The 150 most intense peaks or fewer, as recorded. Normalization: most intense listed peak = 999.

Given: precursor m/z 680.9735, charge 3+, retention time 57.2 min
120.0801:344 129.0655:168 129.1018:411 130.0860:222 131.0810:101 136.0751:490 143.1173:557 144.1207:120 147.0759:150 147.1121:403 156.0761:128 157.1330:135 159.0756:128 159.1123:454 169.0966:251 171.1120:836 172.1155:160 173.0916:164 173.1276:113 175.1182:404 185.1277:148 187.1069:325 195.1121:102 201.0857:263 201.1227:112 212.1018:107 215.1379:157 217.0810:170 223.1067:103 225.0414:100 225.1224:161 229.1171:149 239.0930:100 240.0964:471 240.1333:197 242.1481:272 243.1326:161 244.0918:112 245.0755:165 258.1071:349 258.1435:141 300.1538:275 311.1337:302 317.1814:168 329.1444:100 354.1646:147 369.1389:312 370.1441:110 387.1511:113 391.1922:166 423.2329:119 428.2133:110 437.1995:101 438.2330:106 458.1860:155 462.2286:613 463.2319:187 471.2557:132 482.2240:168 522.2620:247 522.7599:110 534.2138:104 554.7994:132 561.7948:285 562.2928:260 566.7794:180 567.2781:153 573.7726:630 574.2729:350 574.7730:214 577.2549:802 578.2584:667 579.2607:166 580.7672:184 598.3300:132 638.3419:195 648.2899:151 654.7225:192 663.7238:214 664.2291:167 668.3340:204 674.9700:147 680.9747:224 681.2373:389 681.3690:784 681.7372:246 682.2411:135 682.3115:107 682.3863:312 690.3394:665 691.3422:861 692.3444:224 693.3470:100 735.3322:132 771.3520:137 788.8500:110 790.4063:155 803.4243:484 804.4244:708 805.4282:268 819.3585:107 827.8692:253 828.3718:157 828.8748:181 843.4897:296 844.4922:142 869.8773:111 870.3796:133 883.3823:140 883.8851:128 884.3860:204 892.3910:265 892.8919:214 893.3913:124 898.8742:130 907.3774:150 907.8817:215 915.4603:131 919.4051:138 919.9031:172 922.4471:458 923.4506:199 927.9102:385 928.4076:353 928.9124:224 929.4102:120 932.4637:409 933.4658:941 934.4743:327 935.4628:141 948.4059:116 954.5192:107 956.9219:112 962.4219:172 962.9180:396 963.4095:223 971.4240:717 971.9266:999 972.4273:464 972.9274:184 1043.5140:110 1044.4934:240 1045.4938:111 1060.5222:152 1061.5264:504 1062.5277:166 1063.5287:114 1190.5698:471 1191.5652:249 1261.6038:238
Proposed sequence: VSAENAAGLSEPSPPSAYQK with a calcium ion in place of two protons (+37.947 Da) (unlocalised)
Posterior probability: 0.35
Measured neutral mass: 2039.899 Da
What each peak is:
- y1, 147.1121
- y3, 438.2330
- y7, 790.4063
- y14 2+, 735.3322
- y16 2+, 827.8692
- y17 2+, 892.3910
- y18 2+, 927.9102
- y19 2+, 971.4240
- b2, 187.1069
- b3, 258.1435
- y1-H2O, 129.1018
- y1-NH3, 130.0860
- y17-H2O 2+, 883.3823
- y19-H2O 2+, 962.4219
- y19-NH3 2+, 962.9180
- b2-H2O, 169.0966
- b3-H2O, 240.1333
- a2, 159.1123
- p-H2O 3+, 674.9700
- p 3+, 680.9747
- imm(Y), 136.0751
- y16 2+ isotope, 828.3718
- y16 2+ 2nd isotope, 828.8748
- y17-H2O 2+ isotope, 883.8851
- y17-H2O 2+ 2nd isotope, 884.3860
- y17 2+ isotope, 892.8919
- y17 2+ 2nd isotope, 893.3913
- y18 2+ isotope, 928.4076
- y18 2+ 2nd isotope, 928.9124
- y18 2+ 3rd isotope, 929.4102
- y19 2+ isotope, 971.9266
- y19 2+ 2nd isotope, 972.4273
- y19 2+ 3rd isotope, 972.9274

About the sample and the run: organism=Mus musculus. Sample details: strain: C57BL/6J; material: quadriceps muscle; extract: multiplexed kinase inhibitor bead enrichment. Cleaved with trypsin. Instrument used: Q Exactive HF. Fragmentation used: HCD.